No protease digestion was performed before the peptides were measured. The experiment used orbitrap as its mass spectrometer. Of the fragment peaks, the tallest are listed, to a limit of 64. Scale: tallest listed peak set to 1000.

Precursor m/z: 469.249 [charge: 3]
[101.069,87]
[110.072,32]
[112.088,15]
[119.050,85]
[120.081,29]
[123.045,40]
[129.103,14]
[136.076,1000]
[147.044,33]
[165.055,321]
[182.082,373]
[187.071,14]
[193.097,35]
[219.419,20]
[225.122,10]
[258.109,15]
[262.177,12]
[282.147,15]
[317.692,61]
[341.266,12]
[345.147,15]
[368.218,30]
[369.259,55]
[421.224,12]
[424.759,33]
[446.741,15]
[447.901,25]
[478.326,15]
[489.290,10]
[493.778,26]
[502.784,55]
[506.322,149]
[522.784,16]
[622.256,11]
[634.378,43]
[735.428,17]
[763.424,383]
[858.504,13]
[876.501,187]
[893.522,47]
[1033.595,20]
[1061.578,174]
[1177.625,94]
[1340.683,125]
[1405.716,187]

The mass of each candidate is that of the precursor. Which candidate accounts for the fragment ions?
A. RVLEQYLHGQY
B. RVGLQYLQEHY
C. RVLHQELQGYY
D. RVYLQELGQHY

Candidate C. Number of matched b and y ions: 2 for A, 1 for B, 10 for C and 1 for D.

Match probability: 99%
What each peak is: 101.069 [Q immonium], 110.072 [H immonium], 112.088 [R-17 immonium], 120.081 [b2-17^2], 136.076 [Y immonium], 182.082 [y1], 258.109 [int(QE)], 317.692 [b5^2], 341.266 [a3], 345.147 [y2], 369.259 [b3], 478.326 [a4], 489.290 [b4-17], 493.778 [b8-18^2], 502.784 [b8^2], 506.322 [b4], 522.784 [b9-17^2], 634.378 [b5], 735.428 [a6], 763.424 [b6], 858.504 [b7-18], 876.501 [b7], 1033.595 [a9], 1061.578 [b9], 1405.716 [precursor]